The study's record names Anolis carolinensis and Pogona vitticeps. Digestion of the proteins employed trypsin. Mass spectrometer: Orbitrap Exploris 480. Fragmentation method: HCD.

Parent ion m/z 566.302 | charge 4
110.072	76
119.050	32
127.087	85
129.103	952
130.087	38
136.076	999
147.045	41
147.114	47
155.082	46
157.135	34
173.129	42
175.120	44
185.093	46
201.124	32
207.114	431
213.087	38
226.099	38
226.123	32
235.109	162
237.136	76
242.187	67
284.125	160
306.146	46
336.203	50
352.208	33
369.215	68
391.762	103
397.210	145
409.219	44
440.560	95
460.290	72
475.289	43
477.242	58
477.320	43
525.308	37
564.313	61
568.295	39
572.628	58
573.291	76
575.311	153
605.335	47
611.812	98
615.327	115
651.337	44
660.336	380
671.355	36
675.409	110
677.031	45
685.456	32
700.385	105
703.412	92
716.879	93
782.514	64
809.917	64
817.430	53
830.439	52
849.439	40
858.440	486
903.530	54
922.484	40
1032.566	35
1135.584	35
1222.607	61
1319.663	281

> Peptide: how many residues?
Residue count: 21.

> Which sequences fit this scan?
YAALKPGELPSCESLKDTIAR [almost certain]

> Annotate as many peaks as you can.
- 136.076: Imm-Y
- 858.440: y16++
- 207.114: a2
- 660.336: y12++
- 1319.663: y12
- 235.109: b2
- 284.125: internal-PGE
- 575.311: y5
- 397.210: internal-PGEL
- 615.327: y17+++
- 700.385: y20+++
- 611.812: y11++
- 440.560: y12+++
- 716.879: y13++
- 703.412: y6
- 127.087: internal-PG-CO
- 460.290: y4
- 242.187: internal-LK
- 809.917: y15++
- 1222.607: y11
- 564.313: b11++
- 572.628: y16+++
- 903.530: y8
- 830.439: b8
- 306.146: b3
- 155.082: internal-PG
- 185.093: internal-PS
- 175.120: y1
- 651.337: y12-H2O++
- 173.129: internal-SL-CO
- 849.439: y16-H2O++
- 922.484: y17++
- 568.295: y10++
- 1135.584: y10
- 1032.566: y9
- 352.208: y6++
- 201.124: internal-SL

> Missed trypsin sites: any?
1 altogether: after K16.

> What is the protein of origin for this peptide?
Phosphoglycerate mutase (PGAM2, A0A6J0UGJ9, Pogona vitticeps), residues 142 to 162.